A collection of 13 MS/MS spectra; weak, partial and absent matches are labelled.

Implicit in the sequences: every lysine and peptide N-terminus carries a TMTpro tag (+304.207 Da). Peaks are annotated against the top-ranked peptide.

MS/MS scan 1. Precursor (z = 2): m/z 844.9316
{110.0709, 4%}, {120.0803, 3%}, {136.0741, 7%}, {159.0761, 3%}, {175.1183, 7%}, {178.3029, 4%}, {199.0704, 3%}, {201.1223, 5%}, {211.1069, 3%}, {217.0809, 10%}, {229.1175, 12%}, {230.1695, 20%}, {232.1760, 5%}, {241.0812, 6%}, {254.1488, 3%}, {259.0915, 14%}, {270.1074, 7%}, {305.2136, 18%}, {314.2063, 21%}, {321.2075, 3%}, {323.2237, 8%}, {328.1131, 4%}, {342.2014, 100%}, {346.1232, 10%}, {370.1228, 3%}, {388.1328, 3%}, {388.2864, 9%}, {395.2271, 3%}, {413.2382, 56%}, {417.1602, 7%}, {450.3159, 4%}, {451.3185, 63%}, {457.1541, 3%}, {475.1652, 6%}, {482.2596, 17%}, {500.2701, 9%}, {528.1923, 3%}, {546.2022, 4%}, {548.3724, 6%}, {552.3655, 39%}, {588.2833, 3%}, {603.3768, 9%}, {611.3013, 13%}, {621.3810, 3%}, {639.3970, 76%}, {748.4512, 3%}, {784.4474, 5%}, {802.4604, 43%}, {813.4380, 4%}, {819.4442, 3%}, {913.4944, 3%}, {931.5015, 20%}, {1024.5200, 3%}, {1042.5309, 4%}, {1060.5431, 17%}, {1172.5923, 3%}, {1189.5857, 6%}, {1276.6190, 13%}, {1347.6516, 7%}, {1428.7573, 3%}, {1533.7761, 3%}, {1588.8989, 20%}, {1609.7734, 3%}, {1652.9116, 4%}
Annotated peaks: nothing assigned
Putative IDs: unidentified

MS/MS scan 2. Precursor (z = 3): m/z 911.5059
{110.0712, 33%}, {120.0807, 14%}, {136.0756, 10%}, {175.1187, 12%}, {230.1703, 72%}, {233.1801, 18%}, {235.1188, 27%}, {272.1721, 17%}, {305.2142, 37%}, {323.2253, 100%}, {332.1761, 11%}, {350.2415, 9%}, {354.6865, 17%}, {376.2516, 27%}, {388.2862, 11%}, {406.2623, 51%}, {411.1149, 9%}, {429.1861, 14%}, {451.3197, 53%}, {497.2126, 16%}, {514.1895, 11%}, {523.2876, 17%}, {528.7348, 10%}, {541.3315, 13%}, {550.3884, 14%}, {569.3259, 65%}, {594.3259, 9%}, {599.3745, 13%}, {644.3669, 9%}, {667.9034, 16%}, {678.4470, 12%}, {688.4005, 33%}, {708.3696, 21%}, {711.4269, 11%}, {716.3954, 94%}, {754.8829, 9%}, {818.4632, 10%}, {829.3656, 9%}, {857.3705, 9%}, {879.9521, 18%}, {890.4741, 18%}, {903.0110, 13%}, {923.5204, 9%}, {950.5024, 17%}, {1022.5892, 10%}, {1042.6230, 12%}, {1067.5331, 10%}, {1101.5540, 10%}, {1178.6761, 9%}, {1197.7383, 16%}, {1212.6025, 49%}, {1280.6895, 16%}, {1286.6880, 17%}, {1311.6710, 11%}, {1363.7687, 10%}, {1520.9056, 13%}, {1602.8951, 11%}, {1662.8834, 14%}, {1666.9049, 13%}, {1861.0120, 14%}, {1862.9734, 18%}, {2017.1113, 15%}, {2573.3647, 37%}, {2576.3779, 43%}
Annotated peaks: nothing assigned
Putative IDs: not identified

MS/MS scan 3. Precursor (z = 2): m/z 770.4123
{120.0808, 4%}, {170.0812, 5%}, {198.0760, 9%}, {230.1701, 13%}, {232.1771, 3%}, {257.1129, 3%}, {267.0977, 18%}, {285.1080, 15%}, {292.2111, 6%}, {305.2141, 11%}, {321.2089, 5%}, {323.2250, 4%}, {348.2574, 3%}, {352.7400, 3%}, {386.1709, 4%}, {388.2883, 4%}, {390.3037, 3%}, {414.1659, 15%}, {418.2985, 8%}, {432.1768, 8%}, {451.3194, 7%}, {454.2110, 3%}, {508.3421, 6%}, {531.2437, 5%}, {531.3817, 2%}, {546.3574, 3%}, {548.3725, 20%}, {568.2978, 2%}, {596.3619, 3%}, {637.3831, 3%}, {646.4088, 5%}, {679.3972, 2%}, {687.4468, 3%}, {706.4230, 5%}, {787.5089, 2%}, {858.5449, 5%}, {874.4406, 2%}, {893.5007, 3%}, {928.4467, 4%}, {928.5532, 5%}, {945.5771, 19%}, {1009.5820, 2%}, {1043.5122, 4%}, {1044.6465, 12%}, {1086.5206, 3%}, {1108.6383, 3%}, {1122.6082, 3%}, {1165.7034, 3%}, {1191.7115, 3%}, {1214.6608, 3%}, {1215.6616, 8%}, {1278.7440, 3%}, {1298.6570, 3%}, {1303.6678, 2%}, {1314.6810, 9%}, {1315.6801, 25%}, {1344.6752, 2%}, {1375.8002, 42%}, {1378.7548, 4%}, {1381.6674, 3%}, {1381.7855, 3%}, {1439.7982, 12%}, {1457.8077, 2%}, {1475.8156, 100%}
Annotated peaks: nothing assigned
Putative IDs: not identified

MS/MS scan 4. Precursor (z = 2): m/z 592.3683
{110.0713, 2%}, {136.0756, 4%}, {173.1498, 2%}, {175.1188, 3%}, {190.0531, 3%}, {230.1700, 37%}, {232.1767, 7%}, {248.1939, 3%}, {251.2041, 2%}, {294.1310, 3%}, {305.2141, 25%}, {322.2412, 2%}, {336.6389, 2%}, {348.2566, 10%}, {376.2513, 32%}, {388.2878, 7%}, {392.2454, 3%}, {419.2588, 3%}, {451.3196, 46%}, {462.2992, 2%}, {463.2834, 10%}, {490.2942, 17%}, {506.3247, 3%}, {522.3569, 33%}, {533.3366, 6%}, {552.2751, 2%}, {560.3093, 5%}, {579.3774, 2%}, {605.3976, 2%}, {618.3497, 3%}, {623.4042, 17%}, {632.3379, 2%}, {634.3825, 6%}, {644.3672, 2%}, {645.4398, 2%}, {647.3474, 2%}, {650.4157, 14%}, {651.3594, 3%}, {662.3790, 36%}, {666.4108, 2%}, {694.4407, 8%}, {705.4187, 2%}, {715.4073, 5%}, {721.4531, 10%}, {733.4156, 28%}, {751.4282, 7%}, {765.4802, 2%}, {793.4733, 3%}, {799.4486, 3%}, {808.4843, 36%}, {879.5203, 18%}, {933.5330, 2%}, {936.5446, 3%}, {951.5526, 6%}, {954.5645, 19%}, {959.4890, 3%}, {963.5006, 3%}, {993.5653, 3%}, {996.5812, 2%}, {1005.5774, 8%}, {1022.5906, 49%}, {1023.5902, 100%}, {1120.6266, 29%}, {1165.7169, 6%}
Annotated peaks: y1 +K 451.3196 | y2 +A 522.3569 | y4 +GA 650.4157 | y5 +A 721.4531 | y6 +S 808.4843 | b1 +A 376.2513 | b2 +S 463.2834 | b5 +AGA 662.3790 | b6 +A 733.4156 | b5-H2O 644.3672 | b6-H2O 715.4073 | a1 348.2566 | a3 506.3247 | a5 634.3825 | a6 705.4187 | intact tag 305.2141
Putative IDs:
* ASAGAAK (prob. 65%)

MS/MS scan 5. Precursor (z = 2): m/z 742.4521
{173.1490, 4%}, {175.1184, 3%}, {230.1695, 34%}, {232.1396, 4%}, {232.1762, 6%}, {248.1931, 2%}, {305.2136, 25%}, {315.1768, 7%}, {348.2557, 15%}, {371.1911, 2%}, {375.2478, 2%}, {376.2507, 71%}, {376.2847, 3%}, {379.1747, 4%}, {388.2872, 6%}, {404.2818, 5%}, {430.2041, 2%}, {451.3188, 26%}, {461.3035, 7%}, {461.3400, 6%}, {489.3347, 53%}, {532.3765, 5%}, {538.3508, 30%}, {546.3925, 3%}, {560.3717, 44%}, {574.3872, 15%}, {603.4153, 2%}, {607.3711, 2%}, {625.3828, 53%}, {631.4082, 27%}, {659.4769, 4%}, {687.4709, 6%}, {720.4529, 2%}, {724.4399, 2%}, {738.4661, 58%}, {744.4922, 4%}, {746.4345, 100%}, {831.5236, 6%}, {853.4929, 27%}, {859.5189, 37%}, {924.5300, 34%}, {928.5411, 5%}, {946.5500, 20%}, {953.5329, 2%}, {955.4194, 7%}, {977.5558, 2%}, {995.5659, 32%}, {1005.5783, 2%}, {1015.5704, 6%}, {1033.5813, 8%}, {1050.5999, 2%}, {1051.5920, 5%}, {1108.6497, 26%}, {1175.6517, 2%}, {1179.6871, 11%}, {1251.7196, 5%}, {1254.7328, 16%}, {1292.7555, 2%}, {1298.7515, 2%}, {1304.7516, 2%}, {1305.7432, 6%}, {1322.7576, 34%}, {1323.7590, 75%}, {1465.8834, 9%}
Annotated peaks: y1 +K 451.3188 | y2 +S 538.3508 | y4 +VT 738.4661 | y6 +EQ 995.5659 | y7 +L 1108.6497 | b1 +A 376.2507 | b2 +L 489.3347 | b4 +EQ 746.4345 | b6 +VT 946.5500 | b7 +S 1033.5813 | y4-H2O 720.4529 | y6-H2O 977.5558 | b6-H2O 928.5411 | b7-H2O 1015.5704 | a1 348.2557 | a2 461.3400 | int(LEQ) 371.1911 | intact tag 305.2136
Putative IDs:
* ALEQVTSK (prob. 60%)

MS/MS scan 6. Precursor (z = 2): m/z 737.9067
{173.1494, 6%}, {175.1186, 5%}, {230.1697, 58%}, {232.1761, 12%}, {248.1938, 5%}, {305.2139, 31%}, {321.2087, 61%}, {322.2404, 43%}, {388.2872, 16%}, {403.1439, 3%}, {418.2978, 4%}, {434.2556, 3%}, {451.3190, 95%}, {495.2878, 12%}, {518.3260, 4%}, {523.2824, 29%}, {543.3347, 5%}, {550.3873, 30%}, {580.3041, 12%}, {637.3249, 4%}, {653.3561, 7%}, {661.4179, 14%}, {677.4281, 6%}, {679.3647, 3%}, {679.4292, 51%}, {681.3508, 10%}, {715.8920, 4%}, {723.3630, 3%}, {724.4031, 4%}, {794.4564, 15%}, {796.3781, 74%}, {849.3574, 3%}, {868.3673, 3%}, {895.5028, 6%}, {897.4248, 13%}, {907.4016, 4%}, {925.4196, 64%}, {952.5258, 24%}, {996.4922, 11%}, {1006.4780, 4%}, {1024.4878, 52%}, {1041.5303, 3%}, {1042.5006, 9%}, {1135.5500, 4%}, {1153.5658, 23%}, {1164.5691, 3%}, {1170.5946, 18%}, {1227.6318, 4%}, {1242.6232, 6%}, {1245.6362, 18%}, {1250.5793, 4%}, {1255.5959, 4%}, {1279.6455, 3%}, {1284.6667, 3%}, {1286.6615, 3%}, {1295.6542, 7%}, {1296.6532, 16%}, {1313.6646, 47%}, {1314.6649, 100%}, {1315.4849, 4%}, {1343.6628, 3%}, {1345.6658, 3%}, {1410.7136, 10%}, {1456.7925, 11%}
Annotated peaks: y1 +K 451.3190 | y3 +LD 679.4292 | y4 +D 794.4564 | y5 +T 895.5028 | b2 +M[Oxidation]Q 580.3041 | b3 +T 681.3508 | b4 +D 796.3781 | b6 +LD 1024.4878 | y3-H2O 661.4179 | b6-H2O 1006.4780 | a3 653.3561 | a6 996.4922 | intact tag 305.2139
Putative IDs:
* M[Oxidation]QTDLDK (prob. 40%)

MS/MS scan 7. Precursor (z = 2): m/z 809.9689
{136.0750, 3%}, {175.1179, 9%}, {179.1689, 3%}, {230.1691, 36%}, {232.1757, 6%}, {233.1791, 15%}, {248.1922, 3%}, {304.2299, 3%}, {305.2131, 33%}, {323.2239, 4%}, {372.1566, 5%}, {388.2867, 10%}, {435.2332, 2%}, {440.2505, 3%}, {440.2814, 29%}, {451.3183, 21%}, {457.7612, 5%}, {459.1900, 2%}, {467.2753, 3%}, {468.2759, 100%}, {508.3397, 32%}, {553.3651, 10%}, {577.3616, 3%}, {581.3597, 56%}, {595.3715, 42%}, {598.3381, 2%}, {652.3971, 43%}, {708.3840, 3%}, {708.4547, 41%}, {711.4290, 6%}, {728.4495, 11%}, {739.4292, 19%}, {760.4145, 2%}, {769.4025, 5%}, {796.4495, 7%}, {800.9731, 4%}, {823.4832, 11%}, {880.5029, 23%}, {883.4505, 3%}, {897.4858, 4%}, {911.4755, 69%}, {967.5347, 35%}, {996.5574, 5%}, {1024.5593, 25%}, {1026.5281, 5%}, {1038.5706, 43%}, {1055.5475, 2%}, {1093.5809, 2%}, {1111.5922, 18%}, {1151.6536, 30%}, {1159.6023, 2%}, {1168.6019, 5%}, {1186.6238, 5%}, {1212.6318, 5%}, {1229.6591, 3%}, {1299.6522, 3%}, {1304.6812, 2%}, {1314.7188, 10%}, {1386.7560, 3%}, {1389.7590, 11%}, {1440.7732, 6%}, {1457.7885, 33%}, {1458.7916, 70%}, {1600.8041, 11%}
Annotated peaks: y1 +K 451.3183 | y2 +G 508.3397 | y3 +S 595.3715 | y4 +L 708.4547 | y8 1151.6536 | b1 +Y 468.2759 | b5 911.4755 | b6 +L 1024.5593 | b7 +S 1111.5922 | b8 +G 1168.6019 | y3-H2O 577.3616 | b7-H2O 1093.5809 | a1 440.2814 | immonium Y 136.0750 | intact tag 305.2131
Putative IDs:
* YDQISLSGK (prob. 65%)

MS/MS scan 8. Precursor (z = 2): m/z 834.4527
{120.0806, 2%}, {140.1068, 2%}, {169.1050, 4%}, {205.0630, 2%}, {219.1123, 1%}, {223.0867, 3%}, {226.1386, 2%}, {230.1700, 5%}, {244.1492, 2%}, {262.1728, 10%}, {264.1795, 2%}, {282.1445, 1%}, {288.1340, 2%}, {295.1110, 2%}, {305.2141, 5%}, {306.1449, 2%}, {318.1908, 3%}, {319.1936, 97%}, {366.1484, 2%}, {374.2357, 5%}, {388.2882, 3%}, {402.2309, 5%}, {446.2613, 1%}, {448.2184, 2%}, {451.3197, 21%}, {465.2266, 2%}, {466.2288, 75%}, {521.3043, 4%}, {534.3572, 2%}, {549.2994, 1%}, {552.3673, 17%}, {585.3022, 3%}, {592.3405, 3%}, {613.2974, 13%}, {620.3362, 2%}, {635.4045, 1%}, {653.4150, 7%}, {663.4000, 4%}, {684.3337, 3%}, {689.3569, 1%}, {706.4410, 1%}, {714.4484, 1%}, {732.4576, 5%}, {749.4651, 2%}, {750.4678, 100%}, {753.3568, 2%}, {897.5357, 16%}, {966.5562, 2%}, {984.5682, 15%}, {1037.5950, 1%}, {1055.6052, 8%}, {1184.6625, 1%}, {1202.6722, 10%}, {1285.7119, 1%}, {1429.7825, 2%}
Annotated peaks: nothing assigned
Putative IDs: not identified

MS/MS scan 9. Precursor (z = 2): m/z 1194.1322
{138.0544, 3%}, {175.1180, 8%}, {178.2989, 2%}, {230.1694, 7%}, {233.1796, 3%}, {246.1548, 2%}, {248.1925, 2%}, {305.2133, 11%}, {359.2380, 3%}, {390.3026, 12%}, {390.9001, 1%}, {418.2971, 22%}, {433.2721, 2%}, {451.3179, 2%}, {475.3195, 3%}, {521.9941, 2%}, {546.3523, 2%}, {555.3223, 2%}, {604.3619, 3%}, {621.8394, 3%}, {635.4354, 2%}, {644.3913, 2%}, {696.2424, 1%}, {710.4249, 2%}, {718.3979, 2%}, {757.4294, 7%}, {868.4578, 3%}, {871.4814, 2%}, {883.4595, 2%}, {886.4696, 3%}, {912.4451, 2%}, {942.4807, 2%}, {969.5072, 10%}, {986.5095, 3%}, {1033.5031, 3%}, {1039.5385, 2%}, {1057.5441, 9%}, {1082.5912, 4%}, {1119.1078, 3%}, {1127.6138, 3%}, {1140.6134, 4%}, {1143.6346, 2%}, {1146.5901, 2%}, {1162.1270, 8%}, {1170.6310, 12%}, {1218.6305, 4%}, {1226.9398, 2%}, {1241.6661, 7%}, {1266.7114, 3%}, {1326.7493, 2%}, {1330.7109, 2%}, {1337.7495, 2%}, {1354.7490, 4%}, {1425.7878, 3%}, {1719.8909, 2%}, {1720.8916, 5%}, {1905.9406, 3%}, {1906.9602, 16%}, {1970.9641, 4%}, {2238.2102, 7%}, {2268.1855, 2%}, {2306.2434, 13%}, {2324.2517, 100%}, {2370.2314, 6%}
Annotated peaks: nothing assigned
Putative IDs: not identified

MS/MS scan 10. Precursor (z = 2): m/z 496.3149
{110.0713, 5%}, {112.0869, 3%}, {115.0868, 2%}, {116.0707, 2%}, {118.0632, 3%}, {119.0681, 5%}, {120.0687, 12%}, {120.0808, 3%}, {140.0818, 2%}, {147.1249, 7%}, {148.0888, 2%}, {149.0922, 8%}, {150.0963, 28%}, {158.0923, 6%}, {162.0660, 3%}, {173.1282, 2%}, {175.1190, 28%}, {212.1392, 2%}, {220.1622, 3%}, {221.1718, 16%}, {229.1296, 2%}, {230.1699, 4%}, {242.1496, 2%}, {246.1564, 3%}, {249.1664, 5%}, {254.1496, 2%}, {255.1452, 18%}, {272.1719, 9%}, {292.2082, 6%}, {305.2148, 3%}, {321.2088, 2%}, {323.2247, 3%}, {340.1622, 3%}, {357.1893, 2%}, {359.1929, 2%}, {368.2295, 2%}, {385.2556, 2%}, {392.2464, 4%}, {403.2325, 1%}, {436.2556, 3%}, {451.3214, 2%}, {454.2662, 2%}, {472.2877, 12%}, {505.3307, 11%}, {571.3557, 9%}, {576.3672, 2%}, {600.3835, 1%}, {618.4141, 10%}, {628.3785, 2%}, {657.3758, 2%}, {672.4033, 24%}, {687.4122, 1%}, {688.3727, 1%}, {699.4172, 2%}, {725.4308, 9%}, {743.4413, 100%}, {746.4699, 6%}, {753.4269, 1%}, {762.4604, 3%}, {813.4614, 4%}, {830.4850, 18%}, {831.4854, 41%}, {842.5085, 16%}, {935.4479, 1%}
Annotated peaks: y1 +R 175.1190 | y2 +A 246.1564 | y6 600.3835 | b1 +S 392.2464 | b2 +L 505.3307 | b3 +I 618.4141 | b5 +GA 746.4699 | y1-NH3 158.0923 | y2-NH3 229.1296 | y4-NH3 357.1893 | immonium R-NH3 112.0869 | intact tag 305.2148
Putative IDs:
* SLIGAAR (prob. 30%)
* SLLGAAR (prob. 30%)
I/L variants: identical fragment masses.

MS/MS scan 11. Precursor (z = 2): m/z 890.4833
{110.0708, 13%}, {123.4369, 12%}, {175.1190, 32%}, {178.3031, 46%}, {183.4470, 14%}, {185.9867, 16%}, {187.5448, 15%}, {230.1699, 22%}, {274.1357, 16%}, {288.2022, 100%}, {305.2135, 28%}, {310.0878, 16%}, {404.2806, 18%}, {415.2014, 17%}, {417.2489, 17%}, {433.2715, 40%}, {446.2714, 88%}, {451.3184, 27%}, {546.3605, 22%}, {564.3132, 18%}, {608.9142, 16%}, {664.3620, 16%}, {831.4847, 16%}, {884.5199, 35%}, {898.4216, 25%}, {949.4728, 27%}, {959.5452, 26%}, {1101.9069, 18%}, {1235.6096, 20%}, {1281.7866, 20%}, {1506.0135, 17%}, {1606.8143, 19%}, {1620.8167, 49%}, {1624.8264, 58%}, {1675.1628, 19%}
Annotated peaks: nothing assigned
Putative IDs: not identified

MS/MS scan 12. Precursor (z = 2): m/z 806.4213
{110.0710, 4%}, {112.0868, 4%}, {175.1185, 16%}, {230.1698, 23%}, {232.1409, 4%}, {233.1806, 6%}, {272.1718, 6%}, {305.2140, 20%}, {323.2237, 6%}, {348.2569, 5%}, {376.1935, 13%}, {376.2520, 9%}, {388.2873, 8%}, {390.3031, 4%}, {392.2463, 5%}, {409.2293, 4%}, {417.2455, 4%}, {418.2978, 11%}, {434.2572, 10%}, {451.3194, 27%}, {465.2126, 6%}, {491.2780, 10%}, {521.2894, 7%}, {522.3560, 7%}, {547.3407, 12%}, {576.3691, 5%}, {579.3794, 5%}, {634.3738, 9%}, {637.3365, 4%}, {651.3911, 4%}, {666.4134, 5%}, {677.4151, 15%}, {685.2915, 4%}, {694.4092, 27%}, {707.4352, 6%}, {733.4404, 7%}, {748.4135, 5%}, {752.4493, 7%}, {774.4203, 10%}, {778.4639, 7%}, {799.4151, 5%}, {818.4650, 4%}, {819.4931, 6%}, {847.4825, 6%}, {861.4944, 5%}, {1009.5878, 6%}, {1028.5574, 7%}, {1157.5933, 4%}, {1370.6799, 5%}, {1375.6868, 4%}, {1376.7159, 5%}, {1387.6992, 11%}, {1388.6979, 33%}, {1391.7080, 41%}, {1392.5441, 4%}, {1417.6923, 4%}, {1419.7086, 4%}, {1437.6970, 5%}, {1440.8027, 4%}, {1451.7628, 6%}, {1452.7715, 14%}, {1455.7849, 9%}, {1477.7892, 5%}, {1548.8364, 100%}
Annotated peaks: y1 +R 175.1185 | y2 +G 232.1409 | y4 +GS 376.1935 | b1 +S 392.2463 | b2 +E 521.2894 | b3 +I 634.3738 | b4 +V 733.4404 | b5 +N 847.4825 | b11-H2O 1419.7086 | a5 819.4931 | prec-CH4SO(2+) 774.4203 | immonium R-NH3 112.0868 | intact tag 305.2140
Putative IDs:
* SEIVNM[Oxidation]LEGSGR (prob. 90%)

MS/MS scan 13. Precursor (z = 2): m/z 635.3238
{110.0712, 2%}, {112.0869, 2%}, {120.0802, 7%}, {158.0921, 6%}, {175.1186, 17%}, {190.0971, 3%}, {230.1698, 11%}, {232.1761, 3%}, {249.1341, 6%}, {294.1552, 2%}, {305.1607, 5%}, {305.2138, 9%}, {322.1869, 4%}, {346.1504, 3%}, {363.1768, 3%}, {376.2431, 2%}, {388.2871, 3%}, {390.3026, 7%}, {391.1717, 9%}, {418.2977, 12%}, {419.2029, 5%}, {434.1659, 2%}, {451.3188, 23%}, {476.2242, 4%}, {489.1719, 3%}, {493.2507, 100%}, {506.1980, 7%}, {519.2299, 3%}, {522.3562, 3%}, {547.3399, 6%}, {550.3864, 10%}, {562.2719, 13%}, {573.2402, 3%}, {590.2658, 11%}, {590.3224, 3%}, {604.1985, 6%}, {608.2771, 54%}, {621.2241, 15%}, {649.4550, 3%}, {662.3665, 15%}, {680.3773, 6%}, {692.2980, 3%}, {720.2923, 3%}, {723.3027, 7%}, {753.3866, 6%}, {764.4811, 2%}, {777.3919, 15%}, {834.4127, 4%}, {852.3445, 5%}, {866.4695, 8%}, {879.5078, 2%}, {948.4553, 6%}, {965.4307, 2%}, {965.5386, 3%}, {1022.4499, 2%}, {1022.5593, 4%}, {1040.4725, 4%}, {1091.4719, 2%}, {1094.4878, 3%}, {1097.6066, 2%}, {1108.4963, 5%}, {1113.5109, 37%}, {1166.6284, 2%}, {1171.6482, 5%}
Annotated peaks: nothing assigned
Putative IDs: unknown

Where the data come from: organism=Mus musculus. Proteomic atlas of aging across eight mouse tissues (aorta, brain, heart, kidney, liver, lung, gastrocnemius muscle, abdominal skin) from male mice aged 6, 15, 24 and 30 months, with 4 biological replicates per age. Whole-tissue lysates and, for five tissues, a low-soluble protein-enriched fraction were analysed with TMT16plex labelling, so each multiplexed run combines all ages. Proteins were digested with trypsin. Instrument used: Orbitrap Fusion Lumos.